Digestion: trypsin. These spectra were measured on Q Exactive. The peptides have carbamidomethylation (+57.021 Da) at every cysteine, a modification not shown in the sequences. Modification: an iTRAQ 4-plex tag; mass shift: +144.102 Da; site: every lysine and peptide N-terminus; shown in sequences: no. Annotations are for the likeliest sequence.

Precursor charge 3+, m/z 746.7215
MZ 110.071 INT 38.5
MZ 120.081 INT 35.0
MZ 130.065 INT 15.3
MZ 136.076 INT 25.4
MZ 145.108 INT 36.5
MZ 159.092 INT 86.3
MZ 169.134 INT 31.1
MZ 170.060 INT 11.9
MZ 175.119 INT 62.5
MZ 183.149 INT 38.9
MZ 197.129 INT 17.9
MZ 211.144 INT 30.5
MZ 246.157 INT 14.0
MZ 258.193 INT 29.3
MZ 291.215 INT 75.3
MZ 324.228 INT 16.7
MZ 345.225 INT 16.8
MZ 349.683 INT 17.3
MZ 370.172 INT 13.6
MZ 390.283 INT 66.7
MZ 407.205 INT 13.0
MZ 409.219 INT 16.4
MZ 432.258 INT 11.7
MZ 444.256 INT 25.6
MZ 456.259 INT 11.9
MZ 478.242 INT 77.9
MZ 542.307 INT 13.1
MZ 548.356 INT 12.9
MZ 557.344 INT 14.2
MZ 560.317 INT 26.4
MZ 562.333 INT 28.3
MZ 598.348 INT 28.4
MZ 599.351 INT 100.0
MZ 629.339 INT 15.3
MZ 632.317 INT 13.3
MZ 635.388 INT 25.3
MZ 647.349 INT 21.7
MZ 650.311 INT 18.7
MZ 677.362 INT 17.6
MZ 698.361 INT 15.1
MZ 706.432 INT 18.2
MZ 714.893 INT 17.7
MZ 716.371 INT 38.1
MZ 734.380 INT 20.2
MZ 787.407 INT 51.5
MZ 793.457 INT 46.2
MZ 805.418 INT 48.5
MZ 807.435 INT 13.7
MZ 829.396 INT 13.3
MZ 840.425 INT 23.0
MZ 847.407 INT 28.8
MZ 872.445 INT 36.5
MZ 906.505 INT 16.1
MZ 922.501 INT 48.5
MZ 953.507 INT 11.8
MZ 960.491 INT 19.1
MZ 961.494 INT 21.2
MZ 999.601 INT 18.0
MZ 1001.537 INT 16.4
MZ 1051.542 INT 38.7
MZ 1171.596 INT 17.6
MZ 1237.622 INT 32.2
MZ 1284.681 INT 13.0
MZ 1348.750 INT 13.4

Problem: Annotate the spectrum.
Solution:
y1 +R: 175.119
y4 +FLI: 548.356
y5 +S: 635.388
y6 +A: 706.432
y7 +S: 793.457
y8 +E: 922.501
y9 +E: 1051.542
y10 +W: 1237.622
b1 +T: 246.157
b2 +V: 345.225
b3 +S: 432.258
b4 +Q: 560.317
b5 +S: 647.349
b6 +S: 734.380
b7 +A: 805.418
b9 +PV: 1001.537
b4-H2O: 542.307
b5-H2O: 629.339
b6-H2O: 716.371
b7-H2O: 787.407
imm F: 120.081
imm W: 159.092
cleaved tag: 145.108

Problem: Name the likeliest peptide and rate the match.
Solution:
* TVSQSSAPVWEESASFLIR: 0.99

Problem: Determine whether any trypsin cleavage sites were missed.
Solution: None present.